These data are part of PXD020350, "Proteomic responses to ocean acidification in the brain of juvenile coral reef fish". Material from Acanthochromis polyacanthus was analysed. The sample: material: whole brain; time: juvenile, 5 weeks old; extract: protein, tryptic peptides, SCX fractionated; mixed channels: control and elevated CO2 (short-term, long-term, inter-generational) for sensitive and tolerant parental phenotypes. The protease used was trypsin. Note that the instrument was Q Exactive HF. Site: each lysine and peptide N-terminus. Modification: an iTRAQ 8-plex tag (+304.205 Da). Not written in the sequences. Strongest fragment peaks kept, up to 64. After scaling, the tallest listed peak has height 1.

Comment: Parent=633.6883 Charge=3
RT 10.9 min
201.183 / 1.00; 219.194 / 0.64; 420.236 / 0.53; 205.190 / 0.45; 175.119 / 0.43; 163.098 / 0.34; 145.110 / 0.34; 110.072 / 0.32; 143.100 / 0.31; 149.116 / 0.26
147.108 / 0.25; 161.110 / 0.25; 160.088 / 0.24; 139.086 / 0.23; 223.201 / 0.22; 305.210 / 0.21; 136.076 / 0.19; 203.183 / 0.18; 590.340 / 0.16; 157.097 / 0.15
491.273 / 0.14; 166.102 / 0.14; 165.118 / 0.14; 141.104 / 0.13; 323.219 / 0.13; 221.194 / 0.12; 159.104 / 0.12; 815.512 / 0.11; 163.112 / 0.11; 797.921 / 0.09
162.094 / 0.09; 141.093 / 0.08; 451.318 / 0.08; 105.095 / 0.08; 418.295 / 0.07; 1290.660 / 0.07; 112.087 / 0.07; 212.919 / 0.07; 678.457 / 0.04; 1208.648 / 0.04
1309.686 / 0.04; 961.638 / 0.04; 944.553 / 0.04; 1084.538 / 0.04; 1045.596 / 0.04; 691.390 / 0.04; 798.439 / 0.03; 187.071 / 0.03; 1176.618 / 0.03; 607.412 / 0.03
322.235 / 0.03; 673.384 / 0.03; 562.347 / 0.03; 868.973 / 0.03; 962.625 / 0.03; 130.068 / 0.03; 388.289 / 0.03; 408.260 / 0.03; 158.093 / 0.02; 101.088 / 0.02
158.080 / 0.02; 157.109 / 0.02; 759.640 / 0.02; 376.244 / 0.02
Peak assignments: y1 +R 175.119; y2 +K 607.412; y3 +A 678.457; y4 +H 815.512; y4^2 408.260; y5 +E 944.553; y6 +T 1045.596; y7 +Y 1208.648; y8 +T 1309.686; b1 +D 420.236; b2 +A 491.273; b3 +V 590.340; b4 +T 691.390; b7 +YTE 1084.538; y1-18 157.109; y1-17 158.093; b4-18 673.384; a3 562.347; imm. H 110.072; imm. R-17 112.087; imm. Y 136.076; tag ion 305.210
Sequence: DAVTYTEHAKR 0.99
Elemental formula: C69[13C]14H135N23[15N]2O25 | Mass error: -2.1 ppm | Share of listed intensity explained: 28% | Cleavages seen: 10 of 10 | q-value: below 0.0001 | Precursor neutral mass: 1898.043 Da | Order taken from the database: none